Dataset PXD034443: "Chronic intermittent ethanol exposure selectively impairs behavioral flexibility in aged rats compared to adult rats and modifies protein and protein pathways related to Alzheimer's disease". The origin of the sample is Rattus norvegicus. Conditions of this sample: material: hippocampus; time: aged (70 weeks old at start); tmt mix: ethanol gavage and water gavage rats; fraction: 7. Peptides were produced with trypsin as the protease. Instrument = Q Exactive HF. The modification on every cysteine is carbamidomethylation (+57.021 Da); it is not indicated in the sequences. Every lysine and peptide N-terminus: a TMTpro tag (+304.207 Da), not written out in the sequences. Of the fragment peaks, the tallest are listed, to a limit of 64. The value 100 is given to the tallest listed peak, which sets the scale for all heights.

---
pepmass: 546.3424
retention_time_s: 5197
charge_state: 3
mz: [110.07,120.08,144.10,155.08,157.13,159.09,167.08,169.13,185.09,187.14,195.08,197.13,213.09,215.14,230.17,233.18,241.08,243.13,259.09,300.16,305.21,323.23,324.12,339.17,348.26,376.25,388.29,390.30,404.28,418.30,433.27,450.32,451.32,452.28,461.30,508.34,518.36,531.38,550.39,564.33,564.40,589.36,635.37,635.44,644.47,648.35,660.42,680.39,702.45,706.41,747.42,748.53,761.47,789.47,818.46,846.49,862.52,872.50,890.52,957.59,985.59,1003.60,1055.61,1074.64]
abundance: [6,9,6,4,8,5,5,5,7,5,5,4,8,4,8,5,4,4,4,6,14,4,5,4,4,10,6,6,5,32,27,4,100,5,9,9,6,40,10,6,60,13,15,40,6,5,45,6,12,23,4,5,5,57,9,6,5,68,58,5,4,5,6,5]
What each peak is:
y1: 451.32
y2: 564.40
cleaved tag: 305.21
b3: 589.36
b4: 702.45
b7-H2O: 1055.61
b1: 404.28
Top candidate: VQGILEELK - near certain, 98%
Modified residues: only the fixed ones | Theoretical neutral mass: 1636.0057 Da | Cleavages seen: 5 of 8 | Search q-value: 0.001 | Order not shown by the fragments: Q2-G3, L5-E7